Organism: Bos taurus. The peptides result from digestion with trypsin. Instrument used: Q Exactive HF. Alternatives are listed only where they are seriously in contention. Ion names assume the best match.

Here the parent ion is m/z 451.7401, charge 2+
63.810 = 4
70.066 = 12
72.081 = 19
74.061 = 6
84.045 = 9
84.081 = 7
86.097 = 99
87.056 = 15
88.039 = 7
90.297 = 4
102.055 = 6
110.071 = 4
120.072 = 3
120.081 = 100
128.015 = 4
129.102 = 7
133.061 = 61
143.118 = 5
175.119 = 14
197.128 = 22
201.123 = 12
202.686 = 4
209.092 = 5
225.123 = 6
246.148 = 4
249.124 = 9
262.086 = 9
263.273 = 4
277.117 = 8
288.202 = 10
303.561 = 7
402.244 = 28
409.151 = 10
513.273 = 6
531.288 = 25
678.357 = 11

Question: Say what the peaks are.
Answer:
- 175.119: y1
- 288.202: y2
- 402.244: y3
- 531.288: y4
- 678.357: y5
- 225.123: b2
- 513.273: y4-H2O
- 84.045: a1
- 197.128: a2
- 249.124: internal-FE-CO
- 277.117: internal-FE
- 86.097: imm(L/I)
- 87.056: imm(N)
- 102.055: imm(E)
- 120.081: imm(F)

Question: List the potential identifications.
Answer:
1. [Gln->pyro-Glu]-QLFENLR: 99%

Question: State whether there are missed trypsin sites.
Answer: No.

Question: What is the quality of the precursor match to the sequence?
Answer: Error -0.1 ppm vs. calculated m/z 451.7402.